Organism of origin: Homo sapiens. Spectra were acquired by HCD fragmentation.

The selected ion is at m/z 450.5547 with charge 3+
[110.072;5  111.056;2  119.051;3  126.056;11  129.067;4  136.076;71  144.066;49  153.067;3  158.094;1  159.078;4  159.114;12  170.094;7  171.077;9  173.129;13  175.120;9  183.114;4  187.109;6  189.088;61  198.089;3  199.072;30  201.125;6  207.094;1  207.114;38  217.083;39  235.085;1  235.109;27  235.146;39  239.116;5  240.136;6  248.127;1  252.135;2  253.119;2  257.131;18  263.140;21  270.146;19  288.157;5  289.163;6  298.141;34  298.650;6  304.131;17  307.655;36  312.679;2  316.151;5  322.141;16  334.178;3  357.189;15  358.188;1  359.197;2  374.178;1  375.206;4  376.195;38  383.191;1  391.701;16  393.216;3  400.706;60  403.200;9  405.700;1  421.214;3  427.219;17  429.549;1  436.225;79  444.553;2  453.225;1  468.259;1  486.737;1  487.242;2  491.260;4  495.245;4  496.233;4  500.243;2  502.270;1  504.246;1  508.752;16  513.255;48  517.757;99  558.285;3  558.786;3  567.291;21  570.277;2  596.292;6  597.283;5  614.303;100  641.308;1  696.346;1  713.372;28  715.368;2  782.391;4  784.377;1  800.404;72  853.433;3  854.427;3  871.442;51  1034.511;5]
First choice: N(+0.98)TVYASVTHSNR
Conf.: 0.99
PTMs: deamidation on N1
Calculated monoisotopic mass: 1348.6371 Da
Intensity explained: 88%
Neutral mass: 1348.642 Da
Order not shown by the fragments: N1-T2
Peak labels: 175.120 y1+ | 289.163 y2+ | 376.195 y3+ | 513.255 y4+ | 257.131 y4++ | 614.303 y5+ | 307.655 y5++ | 713.372 y6+ | 357.189 y6++ | 800.404 y7+ | 400.706 y7++ | 871.442 y8+ | 436.225 y8++ | 1034.511 y9+ | 517.757 y9++ | 567.291 y10++ | 217.083 b2+ | 316.151 b3+ | 158.094 y1-NH3+ | 358.188 y3-H2O+ | 495.245 y4-H2O+ | 496.233 y4-NH3+ | 248.127 y4-H2O++ | 596.292 y5-H2O+ | 597.283 y5-NH3+ | 298.650 y5-H2O++ | 696.346 y6-NH3+ | 782.391 y7-H2O+ | 391.701 y7-H2O++ | 853.433 y8-H2O+ | 427.219 y8-H2O++ | 508.752 y9-H2O++ | 558.285 y10-H2O++ | 199.072 b2-H2O+ | 298.141 b3-H2O+ | 189.088 a2+ | 288.157 a3+ | 444.553 prec-H2O+++ | 159.078 internal-AS | 159.114 internal-SV-CO | 173.129 internal-TV-CO | 183.114 internal-TV-H2O | 187.109 internal-SV | 201.125 internal-TV | 207.114 internal-YA-CO | 235.109 internal-YA | 235.146 internal-VY-CO | 239.116 internal-TH | 263.140 internal-VY | 304.131 internal-YAS-H2O | 322.141 internal-YAS | 334.178 internal-VYA | 359.197 internal-ASVT | 421.214 internal-VYAS | 110.072 H immonium | 136.076 Y immonium | 558.786 y10-H2O++ isotope